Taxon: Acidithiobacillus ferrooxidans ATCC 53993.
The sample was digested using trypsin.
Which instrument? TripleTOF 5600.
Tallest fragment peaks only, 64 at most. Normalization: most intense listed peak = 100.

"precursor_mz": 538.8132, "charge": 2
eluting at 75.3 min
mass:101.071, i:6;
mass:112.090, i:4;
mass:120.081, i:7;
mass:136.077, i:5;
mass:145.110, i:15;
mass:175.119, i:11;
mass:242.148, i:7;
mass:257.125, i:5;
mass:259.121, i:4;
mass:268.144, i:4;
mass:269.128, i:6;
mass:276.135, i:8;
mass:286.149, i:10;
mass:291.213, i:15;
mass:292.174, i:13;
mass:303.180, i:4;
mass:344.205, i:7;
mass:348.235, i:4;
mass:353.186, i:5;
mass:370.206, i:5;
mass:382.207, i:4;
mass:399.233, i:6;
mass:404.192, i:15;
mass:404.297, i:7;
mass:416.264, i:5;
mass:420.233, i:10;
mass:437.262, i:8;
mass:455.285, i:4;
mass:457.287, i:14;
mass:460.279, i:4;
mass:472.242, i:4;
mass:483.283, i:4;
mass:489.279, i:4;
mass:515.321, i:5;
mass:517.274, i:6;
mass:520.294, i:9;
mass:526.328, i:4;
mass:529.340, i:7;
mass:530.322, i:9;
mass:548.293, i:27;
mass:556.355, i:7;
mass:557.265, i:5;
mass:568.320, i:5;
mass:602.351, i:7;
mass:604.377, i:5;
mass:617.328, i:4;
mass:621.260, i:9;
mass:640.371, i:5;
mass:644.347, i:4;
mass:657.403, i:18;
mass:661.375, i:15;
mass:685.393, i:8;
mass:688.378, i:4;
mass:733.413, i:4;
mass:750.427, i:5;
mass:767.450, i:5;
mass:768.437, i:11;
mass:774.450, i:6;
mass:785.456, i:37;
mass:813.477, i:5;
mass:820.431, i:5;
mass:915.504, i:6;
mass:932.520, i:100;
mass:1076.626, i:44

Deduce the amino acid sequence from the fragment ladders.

Precursor record: m/z 538.8132 | charge 2+ | neutral mass 1075.612 Da.

y ions read from the C-terminal end; the starting point is water plus a proton (19.018):
y1 175.119: +156.101 = R
y2 303.180: +128.061 = Q
y3 416.264: +113.084 = L/I
y4 529.340: +113.076 = L/I
y5 657.403: +128.063 = Q
y6 785.456: +128.053 = Q
Gap between the last y ion and the whole peptide (MH+): 291.16 = F with the terminal +144.10

Reading the b ions from the N-terminus, with a proton (1.007) as the start:
b1 292.174: +291.167 = F with the terminal +144.10
b2 420.233: +128.059 = Q
b3 548.293: +128.060 = Q
b4 661.375: +113.082 = L/I
b5 774.450: +113.075 = L/I
Interval from the last b ion to the full peptide (MH+ less H2O): 284.16 = a mass that would fit Q + R

With a calculated mass of 1075.626 Da, [iTRAQ4plex]-FQQLLQR is the matched peptide. The masses do not tell L from I, so that choice is not read from the ladders.

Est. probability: 99%
Peak labels: 1076.626 [precursor], 785.456 [y6], 548.293 [b3], 657.403 [y5], 145.110 [tag ion], 661.375 [b4], 292.174 [b1], 768.437 [y6-NH3], 175.119 [y1], 420.233 [b2], 286.149 [y2-NH3], 520.294 [a3], 529.340 [y4], 120.081 [immonium F], 101.071 [immonium Q], 399.233 [y3-NH3], 774.450 [b5], 416.264 [y3], 370.206 [int(QQL)], 640.371 [y5-NH3], 303.180 [y2], 644.347 [b4-NH3]